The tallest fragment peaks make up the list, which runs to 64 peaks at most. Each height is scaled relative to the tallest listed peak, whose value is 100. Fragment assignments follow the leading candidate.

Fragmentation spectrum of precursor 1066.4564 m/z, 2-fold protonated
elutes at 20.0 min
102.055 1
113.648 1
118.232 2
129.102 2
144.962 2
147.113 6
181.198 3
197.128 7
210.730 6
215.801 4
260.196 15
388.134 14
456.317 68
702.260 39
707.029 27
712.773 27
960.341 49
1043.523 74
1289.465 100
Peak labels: 147.113 [y1 +K], 260.196 [y2 +I], 456.317 [y4 +PV], 1043.523 [y9], 702.260 [b6], 960.341 [b8 +EE], 1289.465 [b11 +EAE], 129.102 [a1], 197.128 [internal PV], 388.134 [internal EEE], 102.055 [imm E]
First choice: [+27.9949]-KADDDEEEEAEEEEPVIK
Posterior probability: 0.30
Alternatives: anything else (prob. 0.70)

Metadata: Source species: Chlamydomonas reinhardtii. The study examines how UV-B exposure changes the proteome of the green alga Chlamydomonas reinhardtii, with attention to photoprotection and light-harvesting complex proteins. Cells were exposed to UV-B or kept under a UV-B-blocking filter, both under dim white light, for 16 h, in three biological replicates each. Sample details: material: cells, membrane-enriched pellet; treatment: UV-B; time: 16 h; medium: High Salt Medium. Protease: trypsin. MS instrument: Q Exactive HF.